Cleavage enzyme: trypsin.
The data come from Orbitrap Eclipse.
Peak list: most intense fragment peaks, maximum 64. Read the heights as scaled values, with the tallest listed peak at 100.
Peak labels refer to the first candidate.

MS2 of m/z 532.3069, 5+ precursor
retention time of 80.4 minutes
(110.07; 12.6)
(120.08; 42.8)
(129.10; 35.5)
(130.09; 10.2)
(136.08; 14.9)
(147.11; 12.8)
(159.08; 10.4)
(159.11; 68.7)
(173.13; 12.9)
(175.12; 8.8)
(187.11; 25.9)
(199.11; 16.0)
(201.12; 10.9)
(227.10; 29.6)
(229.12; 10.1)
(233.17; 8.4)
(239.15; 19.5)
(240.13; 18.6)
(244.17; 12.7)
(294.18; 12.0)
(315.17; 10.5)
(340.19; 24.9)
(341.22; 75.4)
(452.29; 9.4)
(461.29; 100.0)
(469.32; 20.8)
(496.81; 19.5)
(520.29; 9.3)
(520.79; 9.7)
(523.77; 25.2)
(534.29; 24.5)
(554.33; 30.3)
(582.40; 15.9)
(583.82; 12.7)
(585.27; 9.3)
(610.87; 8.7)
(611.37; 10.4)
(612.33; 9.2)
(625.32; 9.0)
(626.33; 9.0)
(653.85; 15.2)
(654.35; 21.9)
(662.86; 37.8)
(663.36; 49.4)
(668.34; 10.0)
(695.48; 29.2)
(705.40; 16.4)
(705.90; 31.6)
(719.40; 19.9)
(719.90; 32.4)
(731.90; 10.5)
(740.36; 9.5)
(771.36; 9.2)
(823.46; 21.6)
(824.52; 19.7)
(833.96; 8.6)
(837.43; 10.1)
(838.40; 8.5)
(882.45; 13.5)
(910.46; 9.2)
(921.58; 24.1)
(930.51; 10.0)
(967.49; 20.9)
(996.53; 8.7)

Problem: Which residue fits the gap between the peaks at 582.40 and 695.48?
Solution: Observed difference: 113.08. Matching residue: leucine or isoleucine (L/I). Residue mass: 113.08.

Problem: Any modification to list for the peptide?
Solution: Nope.

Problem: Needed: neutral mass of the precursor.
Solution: 2656.498 Da, obtained as 5 × (m/z − 1.00728).

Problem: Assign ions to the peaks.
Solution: 147.11: y1+, 244.17: y2+, 341.22: y3+, 469.32: y4+, 582.40: y5+, 695.48: y6+, 824.52: y7+, 921.58: y8+, 461.29: y8++, 496.81: y9++, 554.33: y10++, 610.87: y11++, 187.11: b2+, 315.17: b3+, 930.51: b8+, 534.29: b9++, 583.82: b10++, 662.86: b12++, 719.40: b13++, 129.10: y1-H2O+, 130.09: y1-NH3+, 452.29: y4-NH3+, 653.85: b12-H2O++, 159.11: a2+, 159.08: internal TG, 173.13: internal VT-CO, 199.11: internal PE-CO, 201.12: internal VT, 227.10: internal PE, 229.12: internal LD, 340.19: internal PEL, 110.07: imm H, 136.08: imm Y, 611.37: y11++ 13C, 654.35: b12-H2O++ 13C, 663.36: b12++ 13C, 719.90: b13++ 13C

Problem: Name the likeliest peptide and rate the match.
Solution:
* SVQKPIYNHVTGLLDAPELIKPPK 0.99

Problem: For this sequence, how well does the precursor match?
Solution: Calculation gives m/z 532.3063, hence an error of +1.1 ppm.